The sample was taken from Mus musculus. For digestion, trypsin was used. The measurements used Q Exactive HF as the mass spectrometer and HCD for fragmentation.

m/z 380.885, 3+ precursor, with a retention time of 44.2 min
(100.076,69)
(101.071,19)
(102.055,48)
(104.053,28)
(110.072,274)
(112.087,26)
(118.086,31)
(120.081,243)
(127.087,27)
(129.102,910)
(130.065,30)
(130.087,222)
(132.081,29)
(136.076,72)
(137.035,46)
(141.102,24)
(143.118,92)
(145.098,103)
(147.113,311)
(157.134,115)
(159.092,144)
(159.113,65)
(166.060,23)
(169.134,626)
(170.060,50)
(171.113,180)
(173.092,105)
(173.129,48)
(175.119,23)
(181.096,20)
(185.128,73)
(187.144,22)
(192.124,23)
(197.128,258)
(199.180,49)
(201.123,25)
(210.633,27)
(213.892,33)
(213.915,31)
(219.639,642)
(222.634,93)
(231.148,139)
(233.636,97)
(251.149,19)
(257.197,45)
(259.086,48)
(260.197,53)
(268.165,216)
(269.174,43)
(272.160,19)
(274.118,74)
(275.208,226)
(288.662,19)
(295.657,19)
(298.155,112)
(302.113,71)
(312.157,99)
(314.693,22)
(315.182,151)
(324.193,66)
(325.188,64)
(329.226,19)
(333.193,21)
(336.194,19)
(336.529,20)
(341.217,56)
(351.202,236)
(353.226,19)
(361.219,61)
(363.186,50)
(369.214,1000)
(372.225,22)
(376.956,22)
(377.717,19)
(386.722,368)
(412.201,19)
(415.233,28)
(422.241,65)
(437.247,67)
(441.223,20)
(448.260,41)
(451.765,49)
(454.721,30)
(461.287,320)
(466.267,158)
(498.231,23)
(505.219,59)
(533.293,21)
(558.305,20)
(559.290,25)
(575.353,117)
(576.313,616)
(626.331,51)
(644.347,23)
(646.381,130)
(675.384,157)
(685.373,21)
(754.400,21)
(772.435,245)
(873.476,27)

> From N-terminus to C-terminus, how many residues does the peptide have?
10 residues.

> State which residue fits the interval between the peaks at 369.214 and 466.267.
The separation is 97.053, consistent with proline (P) at residue mass 97.053.

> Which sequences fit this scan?
  PVATPVDWKK [99%]

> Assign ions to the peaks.
y1-H2O = 129.102 | y1-NH3 = 130.087 | internal VA-CO = 143.118 | internal AT-CO = 145.098 | y1 = 147.113 | immonium W = 159.092 | a2 = 169.134 | internal VA = 171.113 | internal AT = 173.092 | b2 = 197.128 | y3-NH3 2+ = 222.634 | y3 2+ = 231.148 | y2-H2O = 257.197 | b3 = 268.165 | internal VAT = 272.160 | internal DW-CO = 274.118 | y2 = 275.208 | y4 2+ = 288.662 | internal DW = 302.113 | internal PVD = 312.157 | internal WK = 315.182 | a4 = 341.217 | b4-H2O = 351.202 | b4 = 369.214 | y6-H2O 2+ = 377.717 | y6 2+ = 386.722 | y7 2+ = 437.247 | b5-H2O = 448.260 | y3 = 461.287 | b5 = 466.267 | internal PVDW = 498.231 | y4-H2O = 558.305 | y4-NH3 = 559.290 | y4 = 576.313 | internal PVDWK = 626.331 | y5 = 675.384 | y6 = 772.435 | y7 = 873.476

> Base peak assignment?
It is b4 at m/z 369.214: the first 4 residues (PVAT), charge 1+.

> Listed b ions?
b2, b3, b4 and b5.